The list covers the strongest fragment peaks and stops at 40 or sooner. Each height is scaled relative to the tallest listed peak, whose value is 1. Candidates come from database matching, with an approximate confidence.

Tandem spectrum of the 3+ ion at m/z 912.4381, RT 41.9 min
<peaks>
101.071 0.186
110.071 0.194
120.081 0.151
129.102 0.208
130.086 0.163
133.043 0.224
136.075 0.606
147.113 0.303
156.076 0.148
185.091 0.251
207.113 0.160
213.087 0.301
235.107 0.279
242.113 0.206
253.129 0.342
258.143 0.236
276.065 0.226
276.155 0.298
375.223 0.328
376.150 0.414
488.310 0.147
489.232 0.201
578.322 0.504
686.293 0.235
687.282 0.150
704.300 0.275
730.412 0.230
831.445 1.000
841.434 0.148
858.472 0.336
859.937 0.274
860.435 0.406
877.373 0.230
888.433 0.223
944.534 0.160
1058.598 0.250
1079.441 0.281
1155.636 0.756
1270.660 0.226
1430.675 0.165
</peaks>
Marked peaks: imm Q at 101.071, y1-H2O at 129.102, y1-NH3 at 130.086, imm C(cam) at 133.043, imm Y at 136.075, y1 at 147.113, internal PS at 185.091, internal PD at 213.087, y2-H2O at 258.143, internal C[Carbamidomethyl]D at 276.065, y2 at 276.155, y3 at 375.223, internal PDY at 376.150, y4 at 488.310, internal PDYI at 489.232, y10^2+ at 578.322, b7-H2O at 686.293, b7-NH3 at 687.282, b7 at 704.300, y6 at 730.412, y7-NH3 at 841.434, y7 at 858.472, y9 at 1058.598, b10 at 1079.441, y10 at 1155.636, y11 at 1270.660, y12 at 1430.675
Leading candidate: SGQTC[Carbamidomethyl]VAPDYILC[Carbamidomethyl]DPSIQNQIVEK
Conf.: 99%
PTMs: carbamidomethylation on C5 and carbamidomethylation on C13
Elemental formula: C116H187N31O41S2
Calculated mass: 2734.2942 Da
Share of listed intensity explained: 67%
Protein's organism: Homo sapiens
Measured neutral mass: 2734.292 Da
Residues whose order the peaks leave open: S1-A7, P8-Y10, S16-I17, N19-Q20

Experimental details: The analysed material came from Homo sapiens. The experiment used HCD for fragmentation.